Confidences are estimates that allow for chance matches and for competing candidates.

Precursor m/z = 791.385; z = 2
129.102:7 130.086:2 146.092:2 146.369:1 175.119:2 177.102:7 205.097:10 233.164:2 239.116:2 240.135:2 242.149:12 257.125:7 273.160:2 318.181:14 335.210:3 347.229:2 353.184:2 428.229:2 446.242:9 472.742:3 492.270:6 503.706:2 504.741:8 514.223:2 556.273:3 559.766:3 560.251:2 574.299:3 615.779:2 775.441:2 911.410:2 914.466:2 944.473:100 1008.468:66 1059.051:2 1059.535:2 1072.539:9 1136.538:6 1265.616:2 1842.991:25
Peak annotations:
- y1, 175.119
- y4, 556.273
- y8, 911.410
- y9, 1008.468
- y9 2+, 504.741
- y10, 1136.538
- b2, 205.097
- b3, 318.181
- b4, 446.242
- b5, 574.299
- y4-CH4SO, 492.270
- y9-CH4SO, 944.473
- y9-CH4SO 2+, 472.742
- y10-H2O 2+, 559.766
- y10-NH3 2+, 560.251
- b4-H2O, 428.229
- a2, 177.102
- LQ internal, 242.149
- QQ internal, 257.125
Suggested sequence: GFLQQPGPNSPHM(ox)R (probable)
Mods: oxidation on M13
Molecular formula: C68H104N22O20S
Theoretical neutral mass: 1580.7518 Da
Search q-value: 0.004
Precursor neutral mass: 1580.755 Da

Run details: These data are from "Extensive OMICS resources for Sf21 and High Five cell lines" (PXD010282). Species in the dataset: Spodoptera frugiperda and Trichoplusia ni. Experimental condition: strain: High Five; material: cells; extract: tryptic peptides, high pH reversed-phase prefractionated; method: MaxQuant Andromeda peak list, HCD FTMS. Protease used: trypsin. Fragment peaks have been charge-reduced to 1+ wherever their charge could be determined.